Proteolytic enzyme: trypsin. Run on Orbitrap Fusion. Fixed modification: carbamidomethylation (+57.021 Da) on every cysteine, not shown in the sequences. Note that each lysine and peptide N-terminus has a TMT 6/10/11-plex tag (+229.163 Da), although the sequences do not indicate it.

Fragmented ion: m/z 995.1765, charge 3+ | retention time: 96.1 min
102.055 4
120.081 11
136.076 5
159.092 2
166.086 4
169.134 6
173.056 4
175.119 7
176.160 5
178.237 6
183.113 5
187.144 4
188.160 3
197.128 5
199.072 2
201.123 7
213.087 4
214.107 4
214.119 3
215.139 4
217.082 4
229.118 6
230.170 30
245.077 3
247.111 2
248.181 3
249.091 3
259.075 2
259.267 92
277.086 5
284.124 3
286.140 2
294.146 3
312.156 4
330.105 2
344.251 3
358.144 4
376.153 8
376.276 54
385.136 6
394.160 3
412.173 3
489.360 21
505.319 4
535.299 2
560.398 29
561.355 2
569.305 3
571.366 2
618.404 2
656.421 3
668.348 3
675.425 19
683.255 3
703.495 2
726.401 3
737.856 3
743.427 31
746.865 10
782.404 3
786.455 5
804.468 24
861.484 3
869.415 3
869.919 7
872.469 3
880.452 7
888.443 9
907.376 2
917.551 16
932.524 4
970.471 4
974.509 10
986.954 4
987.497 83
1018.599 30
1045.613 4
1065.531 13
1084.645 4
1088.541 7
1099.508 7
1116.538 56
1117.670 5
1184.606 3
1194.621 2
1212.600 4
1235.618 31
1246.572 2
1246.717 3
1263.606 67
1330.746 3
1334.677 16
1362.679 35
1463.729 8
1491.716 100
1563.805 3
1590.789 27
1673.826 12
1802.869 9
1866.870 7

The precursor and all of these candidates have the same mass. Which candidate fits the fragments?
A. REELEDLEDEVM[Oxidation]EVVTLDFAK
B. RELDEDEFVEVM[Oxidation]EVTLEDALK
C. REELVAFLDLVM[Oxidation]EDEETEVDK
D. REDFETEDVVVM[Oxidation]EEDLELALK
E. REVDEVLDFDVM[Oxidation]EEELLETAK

RELDEDEFVEVM[Oxidation]EVTLEDALK, option B.

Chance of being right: 99%
Peak assignments: 102.055 = immonium E | 120.081 = immonium F | 183.113 = internal VT-18 | 187.144 = internal TL-28 | 197.128 = internal TL-18 | 201.123 = internal VT | 215.139 = internal TL | 217.082 = internal DE-28 | 229.118 = internal LD | 230.170 = cleaved tag | 245.077 = internal DE | 247.111 = internal VM[Oxidation] | 249.091 = internal M[Oxidation]E-28 | 259.075 = internal M[Oxidation]E-18 | 277.086 = internal M[Oxidation]E | 358.144 = internal EVM[Oxidation]-18 | 376.153 = internal EVM[Oxidation] | 376.276 = y1 | 489.360 = y2 | 560.398 = y3 | 675.425 = y4 | 726.401 = b4-17 | 737.856 = b10-17^2 | 743.427 = b4 | 786.455 = y5-18 | 804.468 = y5 | 869.415 = b12^2 | 872.469 = b5 | 917.551 = y6 | 970.471 = b6-17 | 987.497 = b6 | 1018.599 = y7 | 1088.541 = a7 | 1099.508 = b7-17 | 1116.538 = b7 | 1117.670 = y8 | 1235.618 = a8 | 1246.572 = b8-17 | 1246.717 = y9 | 1263.606 = b8 | 1334.677 = a9 | 1362.679 = b9 | 1463.729 = a10 | 1491.716 = b10 | 1590.789 = b11 | 1673.826 = b12-64 | 1802.869 = b13-64 | 1866.870 = b13